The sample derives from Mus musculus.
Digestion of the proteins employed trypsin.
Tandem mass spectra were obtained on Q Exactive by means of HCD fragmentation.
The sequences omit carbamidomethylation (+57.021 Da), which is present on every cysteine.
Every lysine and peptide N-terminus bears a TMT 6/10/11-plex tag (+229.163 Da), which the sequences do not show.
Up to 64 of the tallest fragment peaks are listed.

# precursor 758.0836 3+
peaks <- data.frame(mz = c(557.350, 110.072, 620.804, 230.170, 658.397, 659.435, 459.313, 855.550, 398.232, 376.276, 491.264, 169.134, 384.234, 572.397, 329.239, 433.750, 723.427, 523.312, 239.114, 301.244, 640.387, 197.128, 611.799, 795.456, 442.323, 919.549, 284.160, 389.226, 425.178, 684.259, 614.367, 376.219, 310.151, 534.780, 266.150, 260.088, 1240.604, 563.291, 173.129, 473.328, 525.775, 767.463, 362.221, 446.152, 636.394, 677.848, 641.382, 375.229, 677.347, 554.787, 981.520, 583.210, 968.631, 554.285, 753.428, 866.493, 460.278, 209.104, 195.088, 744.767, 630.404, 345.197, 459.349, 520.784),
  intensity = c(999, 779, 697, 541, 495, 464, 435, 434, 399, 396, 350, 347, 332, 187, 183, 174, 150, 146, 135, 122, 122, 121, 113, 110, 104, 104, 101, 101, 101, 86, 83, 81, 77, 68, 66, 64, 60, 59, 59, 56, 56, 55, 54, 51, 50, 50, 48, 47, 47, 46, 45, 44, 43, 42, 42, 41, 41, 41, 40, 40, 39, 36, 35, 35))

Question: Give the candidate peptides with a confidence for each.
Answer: VLDTHADSGDLPVSLM[+15.9949]K (0.99)

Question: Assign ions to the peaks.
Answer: imm(H) at 110.072, internal PV-CO at 169.134, internal PV at 197.128, internal HA at 209.104, cleaved tag at 230.170, internal TH at 239.114, internal DSG at 260.088, internal PVS-H2O at 266.150, internal PVS at 284.160, a1 at 301.244, internal THA at 310.151, b1 at 329.239, y4++ at 362.221, y1 at 376.276, b5-H2O++ at 389.226, b5++ at 398.232, internal DTHA at 425.178, b6++ at 433.750, b2 at 442.323, y2-CH4SO at 459.313, y6++ at 460.278, b7++ at 491.264, y2 at 523.312, b8-H2O++ at 525.775, b8++ at 534.780, b9-H2O++ at 554.285, b9-H2O++ 13C at 554.787, b3 at 557.350, b9++ at 563.291, y3-CH4SO at 572.397, b10-H2O++ at 611.799, b10++ at 620.804, a4 at 630.404, y3 at 636.394, b4-H2O at 640.387, b4 at 658.397, b11++ at 677.347, b11++ 13C at 677.848, y4 at 723.427, a5 at 767.463, b5 at 795.456, y6-CH4SO at 855.550, b6 at 866.493, y6 at 919.549, y7-CH4SO at 968.631, b7 at 981.520, b10 at 1240.604

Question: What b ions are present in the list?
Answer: b1, b2, b3, b4, b5, b6, b7, b8, b9, b10 and b11.

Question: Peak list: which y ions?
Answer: y1, y2, y3, y4 and y6.

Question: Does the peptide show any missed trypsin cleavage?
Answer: No missed cleavages.

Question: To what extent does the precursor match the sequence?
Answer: We calculate m/z 758.0802, so the error is +4.5 ppm.